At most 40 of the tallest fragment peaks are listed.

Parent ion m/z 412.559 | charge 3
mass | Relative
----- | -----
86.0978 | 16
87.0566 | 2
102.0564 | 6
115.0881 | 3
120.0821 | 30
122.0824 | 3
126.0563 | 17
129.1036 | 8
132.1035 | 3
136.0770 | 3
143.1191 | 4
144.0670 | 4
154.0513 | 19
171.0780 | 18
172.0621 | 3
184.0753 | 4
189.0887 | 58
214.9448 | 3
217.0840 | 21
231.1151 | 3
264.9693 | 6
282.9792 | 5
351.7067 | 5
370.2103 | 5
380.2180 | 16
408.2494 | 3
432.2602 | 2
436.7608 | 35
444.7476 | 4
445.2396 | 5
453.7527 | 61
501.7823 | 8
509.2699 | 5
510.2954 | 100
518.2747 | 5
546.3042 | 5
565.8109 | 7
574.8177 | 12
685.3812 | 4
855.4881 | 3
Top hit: SEFGIRNGSRL (0.99)
Modifications: none
Calculated mass: 1234.6418 Da
Matched intensity: 61%
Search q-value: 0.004
Protein: SUMO-activating enzyme subunit 2 (UBA2, Q9UBT2)
Protein positions: 507-517
Species: Homo sapiens
Measured neutral mass: 1234.655 Da
Residues whose order the peaks leave open: G8-R10
Peaks accounted for: 510.2954 is y9^2 | 189.0887 is a2 | 436.7608 is y8^2 | 120.0821 is imm F | 217.0840 is b2 | 86.0978 is imm L/I | 574.8177 is y10^2 | 501.7823 is y9-NH3^2 | 565.8109 is y10-H2O^2 | 102.0564 is imm E | 546.3042 is y5 | 351.7067 is y6^2 | 685.3812 is y6-NH3 | 408.2494 is y7^2 | 855.4881 is y8-NH3 | 132.1035 is y1 | 87.0566 is imm N | 432.2602 is y4

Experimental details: The sample was obtained from Homo sapiens. Experimental condition: strain: HAP1; material: cultured cells; extract: HLA class I immunopeptides (W6/32 immunoprecipitation). Proteolytic digestion was not part of the sample preparation. Instrument = Q Exactive HF; fragmentation = HCD.